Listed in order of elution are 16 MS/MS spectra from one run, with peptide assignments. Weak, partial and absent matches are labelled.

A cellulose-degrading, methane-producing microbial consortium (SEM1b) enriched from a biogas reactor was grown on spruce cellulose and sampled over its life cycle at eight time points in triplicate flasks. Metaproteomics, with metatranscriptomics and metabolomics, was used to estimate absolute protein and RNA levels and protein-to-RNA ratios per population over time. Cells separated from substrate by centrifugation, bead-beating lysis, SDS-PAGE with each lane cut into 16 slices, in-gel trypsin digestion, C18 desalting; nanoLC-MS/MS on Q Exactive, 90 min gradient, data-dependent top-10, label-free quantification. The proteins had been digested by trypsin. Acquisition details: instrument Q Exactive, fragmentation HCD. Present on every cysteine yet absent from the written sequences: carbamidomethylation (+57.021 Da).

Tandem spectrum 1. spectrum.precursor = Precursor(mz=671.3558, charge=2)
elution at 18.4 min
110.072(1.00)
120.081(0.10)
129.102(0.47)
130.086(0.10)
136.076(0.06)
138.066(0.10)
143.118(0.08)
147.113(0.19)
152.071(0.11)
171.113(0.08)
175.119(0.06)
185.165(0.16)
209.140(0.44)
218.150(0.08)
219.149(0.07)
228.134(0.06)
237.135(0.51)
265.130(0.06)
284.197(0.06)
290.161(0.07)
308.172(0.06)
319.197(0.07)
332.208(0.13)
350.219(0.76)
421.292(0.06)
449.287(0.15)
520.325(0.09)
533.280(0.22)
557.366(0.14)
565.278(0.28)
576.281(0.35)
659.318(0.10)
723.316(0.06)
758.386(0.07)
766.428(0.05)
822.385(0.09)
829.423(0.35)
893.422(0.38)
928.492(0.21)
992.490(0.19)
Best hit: LVHVAVM[Oxidation]PCTAK
Confidence: 0.99
Chemical formula: C58H100N16O16S2
Monoisotopic mass: 1340.6945 Da
Protein's organism: Acetivibrio thermocellus
Observed mass: 1340.697 Da
Fragment ions:
- 147.113: y1
- 218.150: y2
- 319.197: y3
- 576.281: y5
- 723.316: y6
- 822.385: y7
- 893.422: y8
- 992.490: y9
- 565.278: y10^2
- 350.219: b3
- 449.287: b4
- 520.325: b5
- 766.428: b7
- 129.102: y1-H2O
- 130.086: y1-NH3
- 659.318: y6-CH4SO
- 758.386: y7-CH4SO
- 829.423: y8-CH4SO
- 928.492: y9-CH4SO
- 533.280: y10-CH4SO^2
- 332.208: b3-H2O
- 185.165: a2
- 421.292: a4
- 143.118: int. VA-CO
- 171.113: int. VA
- 209.140: int. VH-CO
- 237.135: int. VH
- 308.172: int. HVA
- 110.072: imm H

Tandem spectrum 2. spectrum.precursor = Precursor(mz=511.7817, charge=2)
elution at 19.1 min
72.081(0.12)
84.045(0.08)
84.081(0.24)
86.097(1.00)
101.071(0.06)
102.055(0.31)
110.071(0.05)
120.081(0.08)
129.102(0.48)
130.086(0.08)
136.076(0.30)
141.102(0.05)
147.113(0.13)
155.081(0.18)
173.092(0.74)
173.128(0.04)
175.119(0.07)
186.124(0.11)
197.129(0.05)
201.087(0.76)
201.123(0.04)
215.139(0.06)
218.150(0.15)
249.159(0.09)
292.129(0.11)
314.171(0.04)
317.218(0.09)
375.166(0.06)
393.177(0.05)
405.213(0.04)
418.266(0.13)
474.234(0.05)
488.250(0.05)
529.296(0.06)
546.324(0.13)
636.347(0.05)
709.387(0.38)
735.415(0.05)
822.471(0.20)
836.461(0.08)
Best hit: AEIYQTVAK
Confidence: 0.99
Chemical formula: C46H75N11O15
Monoisotopic mass: 1021.5444 Da
Protein's organism: Acetivibrio thermocellus
Observed mass: 1021.549 Da
Fragment ions:
- 147.113: y1
- 218.150: y2
- 317.218: y3
- 418.266: y4
- 546.324: y5
- 709.387: y6
- 822.471: y7
- 201.087: b2
- 314.171: b3
- 129.102: y1-H2O
- 130.086: y1-NH3
- 201.123: y2-NH3
- 529.296: y5-NH3
- 173.092: a2
- 292.129: int. YQ
- 375.166: int. YQT-H2O
- 393.177: int. YQT
- 405.213: int. IYQ
- 72.081: imm V
- 84.045: imm E-H2O
- 84.081: imm K-NH3
- 86.097: imm L/I
- 101.071: imm Q
- 102.055: imm E
- 136.076: imm Y

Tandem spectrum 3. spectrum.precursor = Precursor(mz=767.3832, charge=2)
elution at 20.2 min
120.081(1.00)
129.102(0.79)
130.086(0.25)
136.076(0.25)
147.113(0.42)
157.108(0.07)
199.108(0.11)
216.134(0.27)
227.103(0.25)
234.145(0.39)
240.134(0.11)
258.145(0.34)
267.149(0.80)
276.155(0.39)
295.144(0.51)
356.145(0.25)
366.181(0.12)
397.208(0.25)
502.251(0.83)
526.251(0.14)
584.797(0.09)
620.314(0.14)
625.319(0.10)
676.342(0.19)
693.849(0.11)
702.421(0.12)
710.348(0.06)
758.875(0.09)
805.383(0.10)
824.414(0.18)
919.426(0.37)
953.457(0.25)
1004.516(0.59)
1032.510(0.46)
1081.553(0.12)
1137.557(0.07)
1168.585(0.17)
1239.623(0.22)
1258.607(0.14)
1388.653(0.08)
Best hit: FFASKEAQVEYSK
Confidence: 0.99
Chemical formula: C71H104N16O22
Monoisotopic mass: 1532.7511 Da
Protein's organism: Acetivibrio thermocellus
Observed mass: 1532.752 Da
Fragment ions:
- 147.113: y1
- 234.145: y2
- 397.208: y3
- 526.251: y4
- 625.319: y5
- 824.414: y7
- 953.457: y8
- 1081.553: y9
- 1168.585: y10
- 584.797: y10^2
- 1239.623: y11
- 620.314: y11^2
- 693.849: y12^2
- 295.144: b2
- 366.181: b3
- 710.348: b6
- 1137.557: b10
- 129.102: y1-H2O
- 130.086: y1-NH3
- 216.134: y2-H2O
- 267.149: a2
- 758.875: parent-NH3^2
- 240.134: int. KE-H2O
- 258.145: int. KE
- 120.081: imm F
- 136.076: imm Y

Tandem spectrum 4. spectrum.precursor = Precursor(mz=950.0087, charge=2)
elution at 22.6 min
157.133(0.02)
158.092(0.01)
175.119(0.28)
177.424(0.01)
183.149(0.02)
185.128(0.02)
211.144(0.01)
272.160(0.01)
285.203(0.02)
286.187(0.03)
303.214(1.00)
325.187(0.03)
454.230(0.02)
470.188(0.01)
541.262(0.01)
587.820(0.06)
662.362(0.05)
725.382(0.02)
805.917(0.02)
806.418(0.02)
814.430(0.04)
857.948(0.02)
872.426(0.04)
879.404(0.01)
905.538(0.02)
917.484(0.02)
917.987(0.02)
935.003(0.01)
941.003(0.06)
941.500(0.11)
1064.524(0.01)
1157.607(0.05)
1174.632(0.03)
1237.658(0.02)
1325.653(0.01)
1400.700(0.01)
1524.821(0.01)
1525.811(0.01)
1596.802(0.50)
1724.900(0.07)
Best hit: ALSPLNEPTASRPFDKR
Confidence: 0.90
Chemical formula: C83H135N25O26
Monoisotopic mass: 1898.0010 Da
Protein's organism: Coprothermobacter proteolyticus
Observed mass: 1898.003 Da
Fragment ions:
- 175.119: y1
- 303.214: y2
- 662.362: y5
- 1174.632: y10
- 587.820: y10^2
- 814.430: y14^2
- 857.948: y15^2
- 185.128: b2
- 272.160: b3
- 725.382: b7
- 1237.658: b12
- 1596.802: b15
- 1724.900: b16
- 158.092: y1-NH3
- 285.203: y2-H2O
- 286.187: y2-NH3
- 1157.607: y10-NH3
- 1400.700: y12-NH3
- 805.917: y14-NH3^2
- 1064.524: b11-NH3
- 157.133: a2
- 941.003: parent-H2O^2
- 941.500: parent-NH3^2
- 183.149: int. PL-CO
- 211.144: int. PL
- 325.187: int. PLN
- 454.230: int. PLNE
- 806.418: y14-NH3^2 13C

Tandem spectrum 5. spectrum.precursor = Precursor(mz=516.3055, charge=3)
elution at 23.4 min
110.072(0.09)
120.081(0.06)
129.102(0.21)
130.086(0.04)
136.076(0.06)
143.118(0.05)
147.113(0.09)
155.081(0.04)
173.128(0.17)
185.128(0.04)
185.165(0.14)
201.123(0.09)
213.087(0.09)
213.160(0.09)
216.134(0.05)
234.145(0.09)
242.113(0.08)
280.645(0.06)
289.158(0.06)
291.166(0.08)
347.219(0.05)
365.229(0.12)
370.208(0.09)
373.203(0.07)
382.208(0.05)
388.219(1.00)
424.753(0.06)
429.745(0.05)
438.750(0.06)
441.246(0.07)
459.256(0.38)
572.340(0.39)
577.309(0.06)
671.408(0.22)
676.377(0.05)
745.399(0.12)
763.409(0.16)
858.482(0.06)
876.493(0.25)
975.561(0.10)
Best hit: KVHPDVSLVIAPGSK
Confidence: 0.99
Chemical formula: C70H119N19O20
Monoisotopic mass: 1545.8879 Da
Protein's organism: Acetivibrio thermocellus
Observed mass: 1545.895 Da
Fragment ions:
- 147.113: y1
- 234.145: y2
- 291.166: y3
- 388.219: y4
- 459.256: y5
- 572.340: y6
- 671.408: y7
- 365.229: b3
- 577.309: b5
- 289.158: b5^2
- 676.377: b6
- 763.409: b7
- 382.208: b7^2
- 876.493: b8
- 438.750: b8^2
- 975.561: b9
- 129.102: y1-H2O
- 130.086: y1-NH3
- 216.134: y2-H2O
- 370.208: y4-H2O
- 441.246: y5-H2O
- 347.219: b3-H2O
- 280.645: b5-NH3^2
- 745.399: b7-H2O
- 373.203: b7-H2O^2
- 858.482: b8-H2O
- 429.745: b8-H2O^2
- 155.081: int. PG
- 173.128: int. SL-CO
- 185.128: int. IA
- 185.165: int. LV-CO
- 201.123: int. SL
- 213.087: int. PD
- 213.160: int. LV
- 242.113: int. PGS
- 110.072: imm H

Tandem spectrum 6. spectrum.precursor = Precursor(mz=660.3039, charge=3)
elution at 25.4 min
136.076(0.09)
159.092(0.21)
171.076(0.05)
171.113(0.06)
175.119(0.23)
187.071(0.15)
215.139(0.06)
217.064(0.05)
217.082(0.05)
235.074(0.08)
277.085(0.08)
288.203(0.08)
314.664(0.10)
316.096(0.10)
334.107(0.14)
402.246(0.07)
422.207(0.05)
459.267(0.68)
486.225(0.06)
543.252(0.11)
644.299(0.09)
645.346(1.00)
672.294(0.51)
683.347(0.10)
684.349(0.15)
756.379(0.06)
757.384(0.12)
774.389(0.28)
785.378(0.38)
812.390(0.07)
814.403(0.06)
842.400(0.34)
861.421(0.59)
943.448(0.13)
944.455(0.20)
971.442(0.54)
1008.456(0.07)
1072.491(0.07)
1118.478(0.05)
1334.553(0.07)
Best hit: AERGEELGEM[Oxidation]SEWGNIR
Confidence: 0.50
Also possible: AERGEEIGEM[Oxidation]SEWGNIR (0.50)
Observed mass: 1977.890 Da
Fragment ions for the first candidate:
- 175.119: y1
- 288.203: y2
- 402.246: y3
- 459.267: y4
- 645.346: y5
- 774.389: y6
- 861.421: y7
- 1008.456: y8
- 543.252: b5
- 672.294: b6
- 785.378: b7
- 842.400: b8
- 971.442: b9
- 486.225: b9^2
- 1118.478: b10
- 1334.553: b12
- 314.664: y5-NH3^2
- 756.379: y6-H2O
- 422.207: y7-H2O^2
- 944.455: y8-CH4SO
- 644.299: a6
- 757.384: a7
- 814.403: a8
- 943.448: a9
- 171.113: int. LG
- 187.071: int. GE
- 217.064: int. M[Oxidation]S-H2O
- 217.082: int. SE
- 235.074: int. M[Oxidation]S
- 277.085: int. EM[Oxidation]
- 316.096: int. GEM[Oxidation]-H2O
- 334.107: int. GEM[Oxidation]
- 159.092: imm W

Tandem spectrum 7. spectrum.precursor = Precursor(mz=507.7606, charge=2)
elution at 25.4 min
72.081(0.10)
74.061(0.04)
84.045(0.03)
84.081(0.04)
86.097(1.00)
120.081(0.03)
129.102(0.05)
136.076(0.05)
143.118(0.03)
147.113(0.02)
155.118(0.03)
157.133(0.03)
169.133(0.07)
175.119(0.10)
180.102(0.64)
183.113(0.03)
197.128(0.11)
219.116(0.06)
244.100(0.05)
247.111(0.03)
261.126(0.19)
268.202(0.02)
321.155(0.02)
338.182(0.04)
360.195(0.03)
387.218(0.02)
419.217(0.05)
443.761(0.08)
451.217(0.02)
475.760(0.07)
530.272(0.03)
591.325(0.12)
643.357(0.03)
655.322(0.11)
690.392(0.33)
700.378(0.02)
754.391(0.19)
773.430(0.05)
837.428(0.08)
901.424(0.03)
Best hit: IM[Oxidation]VM[Oxidation]GLYR
Confidence: 0.99
Chemical formula: C44H75N11O12S2
Monoisotopic mass: 1013.5038 Da
Protein's organism: Methanothermobacter thermautotrophicus
Observed mass: 1013.507 Da
Fragment ions:
- 175.119: y1
- 338.182: y2
- 655.322: y5
- 754.391: y6
- 901.424: y7
- 451.217: y7^2
- 261.126: b2
- 360.195: b3
- 321.155: y2-NH3
- 591.325: y5-CH4SO
- 690.392: y6-CH4SO
- 837.428: y7-CH4SO
- 419.217: y7-CH4SO^2
- 197.128: b2-CH4SO
- 475.760: parent-CH4SO^2
- 219.116: int. M[Oxidation]V-CO
- 247.111: int. M[Oxidation]V
- 72.081: imm V
- 86.097: imm L/I
- 136.076: imm Y

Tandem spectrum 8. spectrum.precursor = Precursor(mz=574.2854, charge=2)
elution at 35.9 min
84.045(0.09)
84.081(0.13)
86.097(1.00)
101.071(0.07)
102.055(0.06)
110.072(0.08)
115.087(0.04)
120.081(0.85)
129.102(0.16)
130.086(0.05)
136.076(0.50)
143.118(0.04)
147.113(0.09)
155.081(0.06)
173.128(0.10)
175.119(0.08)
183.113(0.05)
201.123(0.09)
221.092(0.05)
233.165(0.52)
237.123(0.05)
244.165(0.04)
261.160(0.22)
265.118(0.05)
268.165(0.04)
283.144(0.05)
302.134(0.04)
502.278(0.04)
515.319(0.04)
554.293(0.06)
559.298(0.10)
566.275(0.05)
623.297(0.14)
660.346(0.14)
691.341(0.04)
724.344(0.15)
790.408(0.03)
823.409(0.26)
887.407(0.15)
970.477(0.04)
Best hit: LFYTGPM[Oxidation]FR
Confidence: 0.99
Chemical formula: C55H78N12O13S
Monoisotopic mass: 1146.5532 Da
Protein's organism: Coprothermobacter proteolyticus
Observed mass: 1146.556 Da
Fragment ions:
- 175.119: y1
- 566.275: y4
- 623.297: y5
- 724.344: y6
- 887.407: y7
- 261.160: b2
- 502.278: y4-CH4SO
- 559.298: y5-CH4SO
- 660.346: y6-CH4SO
- 823.409: y7-CH4SO
- 970.477: y8-CH4SO
- 233.165: a2
- 155.081: int. GP
- 237.123: int. YT-CO
- 265.118: int. YT
- 86.097: imm L/I
- 120.081: imm F
- 136.076: imm Y

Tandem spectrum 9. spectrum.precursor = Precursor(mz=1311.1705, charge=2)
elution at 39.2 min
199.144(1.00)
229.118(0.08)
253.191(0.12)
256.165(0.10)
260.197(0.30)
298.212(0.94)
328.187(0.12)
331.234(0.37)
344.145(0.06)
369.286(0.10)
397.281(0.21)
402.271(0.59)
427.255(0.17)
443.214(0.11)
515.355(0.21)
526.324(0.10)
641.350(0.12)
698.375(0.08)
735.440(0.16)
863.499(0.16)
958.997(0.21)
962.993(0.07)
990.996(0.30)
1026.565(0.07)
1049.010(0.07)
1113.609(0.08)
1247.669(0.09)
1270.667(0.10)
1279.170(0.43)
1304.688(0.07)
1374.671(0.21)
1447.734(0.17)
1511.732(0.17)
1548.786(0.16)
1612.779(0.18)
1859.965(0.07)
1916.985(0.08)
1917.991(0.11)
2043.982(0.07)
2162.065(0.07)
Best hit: VVVVEDGPTLTHGGM[Oxidation]SYGAGYIAAIK
Confidence: 0.99
Chemical formula: C117H185N29O37S
Monoisotopic mass: 2620.3207 Da
Protein's organism: Coprothermobacter proteolyticus
Observed mass: 2620.326 Da
Fragment ions:
- 260.197: y2
- 331.234: y3
- 402.271: y4
- 515.355: y5
- 735.440: y7
- 863.499: y9
- 1026.565: y10
- 1374.671: y14
- 1511.732: y15
- 1612.779: y16
- 990.996: y20^2
- 199.144: b2
- 298.212: b3
- 397.281: b4
- 526.324: b5
- 641.350: b6
- 698.375: b7
- 1247.669: b12
- 1304.688: b13
- 1447.734: y15-CH4SO
- 1548.786: y16-CH4SO
- 1859.965: y19-CH4SO
- 1916.985: y20-CH4SO
- 958.997: y20-CH4SO^2
- 369.286: a4
- 1279.170: parent-CH4SO^2
- 229.118: int. VE
- 256.165: int. IAA
- 328.187: int. VVE
- 344.145: int. VED
- 427.255: int. VVVE
- 443.214: int. VVED
- 1917.991: y20-CH4SO 13C

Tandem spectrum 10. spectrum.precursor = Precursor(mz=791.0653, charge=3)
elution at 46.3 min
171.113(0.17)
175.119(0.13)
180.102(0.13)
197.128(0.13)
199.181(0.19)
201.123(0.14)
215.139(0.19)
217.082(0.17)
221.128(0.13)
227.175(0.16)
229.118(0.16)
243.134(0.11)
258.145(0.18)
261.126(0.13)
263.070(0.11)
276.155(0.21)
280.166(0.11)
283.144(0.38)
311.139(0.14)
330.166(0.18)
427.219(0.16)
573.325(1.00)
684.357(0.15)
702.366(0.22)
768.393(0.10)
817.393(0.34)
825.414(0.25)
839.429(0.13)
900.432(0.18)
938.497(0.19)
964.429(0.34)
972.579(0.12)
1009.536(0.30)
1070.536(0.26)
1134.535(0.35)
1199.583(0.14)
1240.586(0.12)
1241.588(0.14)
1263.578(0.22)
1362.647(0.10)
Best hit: GIKFYSELAVEGLM[Oxidation]DEPSLEK
Confidence: 0.99
Chemical formula: C106H167N23O36S
Monoisotopic mass: 2370.1665 Da
Protein's organism: Acetivibrio thermocellus
Observed mass: 2370.174 Da
Fragment ions:
- 276.155: y2
- 573.325: y5
- 702.366: y6
- 817.393: y7
- 964.429: y8
- 1134.535: y10
- 1263.578: y11
- 1362.647: y12
- 171.113: b2
- 825.414: b7
- 938.497: b8
- 1009.536: b9
- 258.145: y2-H2O
- 684.357: y6-H2O
- 900.432: y8-CH4SO
- 1070.536: y10-CH4SO
- 1199.583: y11-CH4SO
- 201.123: int. SL
- 215.139: int. EL-CO
- 217.082: int. SE
- 229.118: int. VE
- 243.134: int. EL
- 261.126: int. LM[Oxidation]
- 263.070: int. M[Oxidation]D
- 283.144: int. FY-CO
- 311.139: int. FY
- 330.166: int. SEL
- 427.219: int. EPSL

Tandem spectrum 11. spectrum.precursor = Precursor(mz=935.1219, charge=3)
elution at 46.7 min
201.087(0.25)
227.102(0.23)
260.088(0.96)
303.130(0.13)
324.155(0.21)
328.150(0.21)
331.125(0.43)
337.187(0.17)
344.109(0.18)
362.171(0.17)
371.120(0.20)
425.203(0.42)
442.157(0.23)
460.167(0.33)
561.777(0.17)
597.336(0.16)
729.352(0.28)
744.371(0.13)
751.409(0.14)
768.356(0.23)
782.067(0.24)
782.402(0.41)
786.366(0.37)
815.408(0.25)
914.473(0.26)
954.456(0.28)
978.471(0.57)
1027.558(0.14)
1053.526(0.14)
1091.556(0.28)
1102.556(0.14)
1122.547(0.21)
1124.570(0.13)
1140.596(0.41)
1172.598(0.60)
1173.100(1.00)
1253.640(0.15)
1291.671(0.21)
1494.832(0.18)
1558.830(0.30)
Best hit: SGDAEPPETPYTPAVSLIYAM[Oxidation]HEALK
Confidence: 0.90
Chemical formula: C125H191N29O42S
Monoisotopic mass: 2802.3422 Da
Observed mass: 2802.344 Da
Fragment ions:
- 597.336: y5
- 744.371: y6
- 815.408: y7
- 978.471: y8
- 1091.556: y9
- 1291.671: y11
- 1558.830: y14
- 1172.598: y21^2
- 260.088: b3
- 331.125: b4
- 460.167: b5
- 751.409: y7-CH4SO
- 914.473: y8-CH4SO
- 1027.558: y9-CH4SO
- 1494.832: y14-CH4SO
- 1140.596: y21-CH4SO^2
- 442.157: b5-H2O
- 303.130: a4
- 324.155: int. EPP
- 328.150: int. PET
- 362.171: int. TPY
- 425.203: int. PPET
- 1173.100: y21^2 13C

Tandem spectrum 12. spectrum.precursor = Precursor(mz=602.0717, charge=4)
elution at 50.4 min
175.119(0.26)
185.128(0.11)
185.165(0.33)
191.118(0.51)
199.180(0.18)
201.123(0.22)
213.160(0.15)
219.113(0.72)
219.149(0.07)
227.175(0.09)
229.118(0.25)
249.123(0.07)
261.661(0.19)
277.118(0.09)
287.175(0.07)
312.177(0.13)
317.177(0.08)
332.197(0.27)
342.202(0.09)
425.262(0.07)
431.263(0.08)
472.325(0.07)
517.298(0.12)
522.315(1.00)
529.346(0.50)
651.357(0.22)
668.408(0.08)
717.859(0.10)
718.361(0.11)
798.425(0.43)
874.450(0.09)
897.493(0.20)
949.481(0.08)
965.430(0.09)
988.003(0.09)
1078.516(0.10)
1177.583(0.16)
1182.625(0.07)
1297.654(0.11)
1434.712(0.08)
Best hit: FALVEVVNVHDDGIVFEPIHR
Confidence: 0.99
Chemical formula: C111H169N29O31
Monoisotopic mass: 2404.2539 Da
Protein's organism: Acetivibrio thermocellus
Observed mass: 2404.258 Da
Fragment ions:
- 175.119: y1
- 312.177: y2
- 425.262: y3
- 522.315: y4
- 261.661: y4^2
- 651.357: y5
- 798.425: y6
- 897.493: y7
- 1182.625: y10
- 1297.654: y11
- 1434.712: y12
- 717.859: y12^2
- 988.003: y17^2
- 219.113: b2
- 332.197: b3
- 431.263: b4
- 317.177: y5-H2O^2
- 191.118: a2
- 185.128: int. AL
- 185.165: int. LV-CO
- 201.123: int. VE-CO
- 213.160: int. LV
- 229.118: int. VE
- 249.123: int. FE-CO
- 277.118: int. FE
- 342.202: int. LVE
- 718.361: y12^2 13C

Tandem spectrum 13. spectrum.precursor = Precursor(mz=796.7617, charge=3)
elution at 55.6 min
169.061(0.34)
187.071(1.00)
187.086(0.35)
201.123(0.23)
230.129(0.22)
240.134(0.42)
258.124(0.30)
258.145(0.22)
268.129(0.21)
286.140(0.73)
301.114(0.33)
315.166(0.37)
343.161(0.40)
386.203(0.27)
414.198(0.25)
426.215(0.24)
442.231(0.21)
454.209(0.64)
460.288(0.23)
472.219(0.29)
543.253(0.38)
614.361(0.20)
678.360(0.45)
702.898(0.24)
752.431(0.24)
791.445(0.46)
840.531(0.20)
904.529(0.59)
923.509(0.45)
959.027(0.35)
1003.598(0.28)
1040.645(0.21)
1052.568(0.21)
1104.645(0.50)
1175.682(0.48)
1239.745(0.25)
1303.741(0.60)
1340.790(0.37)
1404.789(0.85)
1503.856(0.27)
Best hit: EGVWAGGDIVTGSATVILAMGAGKK
Confidence: 0.90
Chemical formula: C105H174N28O33S
Monoisotopic mass: 2387.2519 Da
Protein's organism: Tepidanaerobacter acetatoxydans
Observed mass: 2387.263 Da
Fragment ions:
- 460.288: y5
- 1303.741: y14
- 1404.789: y15
- 702.898: y15^2
- 1503.856: y16
- 752.431: y16^2
- 923.509: y20^2
- 959.027: y21^2
- 187.071: b2
- 286.140: b3
- 472.219: b4
- 543.253: b5
- 169.061: b2-H2O
- 268.129: b3-H2O
- 454.209: b4-H2O
- 258.145: a3
- 201.123: int. VT
- 230.129: int. WA-CO
- 258.124: int. WA
- 301.114: int. AGGD
- 343.161: int. GGDI

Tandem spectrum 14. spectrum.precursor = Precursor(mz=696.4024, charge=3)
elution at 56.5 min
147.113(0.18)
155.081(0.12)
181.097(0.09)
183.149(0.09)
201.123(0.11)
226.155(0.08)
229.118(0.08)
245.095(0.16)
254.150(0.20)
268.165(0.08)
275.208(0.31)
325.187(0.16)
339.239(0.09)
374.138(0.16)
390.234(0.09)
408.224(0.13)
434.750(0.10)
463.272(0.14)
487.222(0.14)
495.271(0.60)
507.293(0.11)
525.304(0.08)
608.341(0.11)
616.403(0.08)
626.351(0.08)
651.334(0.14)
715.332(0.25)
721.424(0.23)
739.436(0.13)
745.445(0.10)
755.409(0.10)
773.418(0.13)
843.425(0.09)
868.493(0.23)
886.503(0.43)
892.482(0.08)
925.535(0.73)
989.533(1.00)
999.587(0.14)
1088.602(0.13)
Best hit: LPGVATVTFLVPM[Oxidation]ELLDKK
Confidence: 0.99
Chemical formula: C97H163N21O27S
Monoisotopic mass: 2086.1748 Da
Protein's organism: Coprothermobacter proteolyticus
Observed mass: 2086.185 Da
Fragment ions:
- 147.113: y1
- 275.208: y2
- 390.234: y3
- 616.403: y5
- 745.445: y6
- 892.482: y7
- 989.533: y8
- 495.271: y8^2
- 1088.602: y9
- 626.351: y17^3
- 268.165: b3
- 739.436: b8
- 886.503: b9
- 999.587: b10
- 925.535: y8-CH4SO
- 463.272: y8-CH4SO^2
- 721.424: b8-H2O
- 868.493: b9-H2O
- 183.149: a2
- 155.081: int. PG
- 201.123: int. TV
- 229.118: int. LD
- 245.095: int. PM[Oxidation]
- 254.150: int. PGV
- 325.187: int. PGVA
- 374.138: int. PM[Oxidation]E
- 487.222: int. PM[Oxidation]EL
- 525.304: int. PGVATV
- 715.332: int. PM[Oxidation]ELLD

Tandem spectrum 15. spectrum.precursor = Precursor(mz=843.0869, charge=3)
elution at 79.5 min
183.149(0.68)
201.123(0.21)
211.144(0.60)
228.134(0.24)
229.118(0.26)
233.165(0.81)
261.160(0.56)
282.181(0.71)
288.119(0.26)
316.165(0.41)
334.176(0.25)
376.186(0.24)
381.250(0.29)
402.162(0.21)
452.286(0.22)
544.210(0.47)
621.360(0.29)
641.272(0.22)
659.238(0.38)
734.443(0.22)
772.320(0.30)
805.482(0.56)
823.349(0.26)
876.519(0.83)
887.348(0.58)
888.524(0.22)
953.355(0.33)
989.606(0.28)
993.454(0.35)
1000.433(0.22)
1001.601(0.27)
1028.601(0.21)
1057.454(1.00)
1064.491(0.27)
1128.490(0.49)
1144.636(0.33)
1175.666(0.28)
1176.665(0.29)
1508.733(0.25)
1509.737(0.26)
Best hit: FIEAM[Oxidation]DDDINTADAIAAIFDIVK
Confidence: 0.90
Chemical formula: C112H175N25O39S
Monoisotopic mass: 2526.2200 Da
Protein's organism: Acetivibrio thermocellus
Observed mass: 2526.239 Da
Fragment ions:
- 621.360: y5
- 734.443: y6
- 805.482: y7
- 876.519: y8
- 989.606: y9
- 1175.666: y11
- 261.160: b2
- 953.355: b8
- 233.165: a2
- 288.119: int. TAD
- 376.186: int. IFD
- 402.162: int. NTAD
- 1176.665: y11 13C

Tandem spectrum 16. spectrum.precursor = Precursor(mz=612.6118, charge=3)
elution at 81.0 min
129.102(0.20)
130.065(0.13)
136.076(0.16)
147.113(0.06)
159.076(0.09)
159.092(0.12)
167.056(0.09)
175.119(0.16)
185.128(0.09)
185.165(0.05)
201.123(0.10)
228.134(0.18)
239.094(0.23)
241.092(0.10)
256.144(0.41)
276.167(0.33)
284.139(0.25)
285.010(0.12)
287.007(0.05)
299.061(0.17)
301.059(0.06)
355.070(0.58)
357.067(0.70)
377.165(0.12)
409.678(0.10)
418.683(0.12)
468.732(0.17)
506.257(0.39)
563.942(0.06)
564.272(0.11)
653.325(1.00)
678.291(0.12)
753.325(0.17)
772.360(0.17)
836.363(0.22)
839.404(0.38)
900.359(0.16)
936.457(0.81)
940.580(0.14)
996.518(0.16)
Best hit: GTDKM[Oxidation]FGM[Oxidation]PWFTETR
Confidence: 0.99
Chemical formula: C81H118N20O25S2
Monoisotopic mass: 1834.8018 Da
Protein's organism: Acetivibrio thermocellus
Observed mass: 1834.814 Da
Fragment ions:
- 175.119: y1
- 276.167: y2
- 506.257: y4
- 653.325: y5
- 839.404: y6
- 936.457: y7
- 468.732: y7^2
- 159.076: b2
- 753.325: b7
- 377.165: b7^2
- 900.359: b8
- 678.291: b6-H2O
- 836.363: b8-CH4SO
- 256.144: int. PW-CO
- 284.139: int. PW
- 159.092: imm W